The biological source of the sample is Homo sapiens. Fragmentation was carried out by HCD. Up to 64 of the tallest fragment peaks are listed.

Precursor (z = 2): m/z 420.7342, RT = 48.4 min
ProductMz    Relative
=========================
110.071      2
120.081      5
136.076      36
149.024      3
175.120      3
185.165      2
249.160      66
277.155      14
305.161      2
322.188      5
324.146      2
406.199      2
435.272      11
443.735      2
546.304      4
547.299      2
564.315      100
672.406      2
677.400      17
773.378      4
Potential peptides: {"YIEIFR": "medium, 75%", "YLEIFR": "very low, 10%", "YIELFR": "very low, 10%"}
Matched peaks under the best match: 120.081 (imm(F)), 136.076 (imm(Y)), 175.120 (y1), 249.160 (a2), 277.155 (b2), 305.161 (y2-NH3), 322.188 (y2), 406.199 (b3), 435.272 (y3), 546.304 (y4-H2O), 564.315 (y4), 677.400 (y5)